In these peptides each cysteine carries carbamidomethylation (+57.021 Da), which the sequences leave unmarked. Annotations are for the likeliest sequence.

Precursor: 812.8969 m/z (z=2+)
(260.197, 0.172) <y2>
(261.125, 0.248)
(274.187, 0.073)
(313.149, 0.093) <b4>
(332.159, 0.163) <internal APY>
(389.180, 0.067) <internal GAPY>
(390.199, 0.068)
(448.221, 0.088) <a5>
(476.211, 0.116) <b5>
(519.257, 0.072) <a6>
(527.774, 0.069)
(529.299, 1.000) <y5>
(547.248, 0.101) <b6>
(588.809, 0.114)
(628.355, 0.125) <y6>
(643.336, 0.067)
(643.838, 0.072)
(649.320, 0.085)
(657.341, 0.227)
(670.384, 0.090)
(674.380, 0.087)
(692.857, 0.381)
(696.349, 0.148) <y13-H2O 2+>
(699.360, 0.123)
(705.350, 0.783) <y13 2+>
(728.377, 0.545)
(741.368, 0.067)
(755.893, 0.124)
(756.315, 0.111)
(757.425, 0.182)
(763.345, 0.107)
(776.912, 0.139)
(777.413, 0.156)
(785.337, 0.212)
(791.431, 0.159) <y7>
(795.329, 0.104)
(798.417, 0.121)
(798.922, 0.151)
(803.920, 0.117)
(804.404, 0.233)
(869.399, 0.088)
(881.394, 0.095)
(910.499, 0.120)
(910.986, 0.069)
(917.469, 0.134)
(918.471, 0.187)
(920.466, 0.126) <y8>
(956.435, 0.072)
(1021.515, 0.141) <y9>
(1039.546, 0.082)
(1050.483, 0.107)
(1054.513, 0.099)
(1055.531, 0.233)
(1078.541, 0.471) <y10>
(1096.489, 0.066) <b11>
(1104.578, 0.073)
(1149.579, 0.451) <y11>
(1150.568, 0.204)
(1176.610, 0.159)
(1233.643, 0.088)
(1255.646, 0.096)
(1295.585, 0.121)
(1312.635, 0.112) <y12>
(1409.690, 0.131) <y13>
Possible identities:
#1 SGAPYAGTEYVPGDLK, 99%
Chemical formula: C73H109N17O25 | Calculated mass: 1623.7781 Da | Precursor error: +0.7 ppm | Intensity explained: 43% | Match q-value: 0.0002 | From protein: NAD dependent epimerase/dehydratase family protein (MXAN_1527, Q1DC44) | Position in protein: 36-51 | Taxon: Myxococcus xanthus | Observed mass: 1623.779 Da | Specificity: one end was not made by the enzyme

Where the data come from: Organism of origin: Myxococcus xanthus DK 1622. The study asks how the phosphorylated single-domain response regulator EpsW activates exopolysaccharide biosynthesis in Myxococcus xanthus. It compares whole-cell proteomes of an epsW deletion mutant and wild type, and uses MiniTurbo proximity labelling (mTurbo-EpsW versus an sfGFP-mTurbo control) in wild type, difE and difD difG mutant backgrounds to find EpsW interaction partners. Sample details: strain: DK1622 background; material: cells. Protease: trypsin. Spectra were recorded on Orbitrap Exploris 480 using HCD fragmentation.